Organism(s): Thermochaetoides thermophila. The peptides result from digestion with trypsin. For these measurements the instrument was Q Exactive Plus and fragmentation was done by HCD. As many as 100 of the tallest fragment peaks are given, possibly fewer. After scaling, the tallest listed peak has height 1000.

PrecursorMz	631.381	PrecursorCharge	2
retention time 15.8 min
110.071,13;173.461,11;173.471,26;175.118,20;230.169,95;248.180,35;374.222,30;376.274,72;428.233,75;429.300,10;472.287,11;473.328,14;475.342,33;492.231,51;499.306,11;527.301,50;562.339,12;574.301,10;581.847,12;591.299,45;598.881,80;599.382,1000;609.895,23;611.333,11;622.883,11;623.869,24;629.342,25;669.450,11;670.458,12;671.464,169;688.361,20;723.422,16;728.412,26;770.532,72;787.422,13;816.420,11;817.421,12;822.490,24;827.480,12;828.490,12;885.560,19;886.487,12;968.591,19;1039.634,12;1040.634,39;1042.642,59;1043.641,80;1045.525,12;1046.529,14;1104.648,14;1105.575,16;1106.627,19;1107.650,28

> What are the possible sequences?
(+229.16)-M(+15.99)DVPVVK(+229.16), 0.99

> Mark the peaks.
230.169 = cleaved tag, 376.274 = y1, 428.233 = b2-CH4SO, 475.342 = y2, 492.231 = b2, 527.301 = b3-CH4SO, 591.299 = b3, 599.382 = precursor-CH4SO(2+), 671.464 = y4, 723.422 = b5-CH4SO, 770.532 = y5, 787.422 = b5, 822.490 = b6-CH4SO, 885.560 = y6, 886.487 = b6

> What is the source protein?
Eukaryotic translation initiation factor 5A (CTHT_0029800, G0S8G5, Chaetomium thermophilum), residues 83 to 89.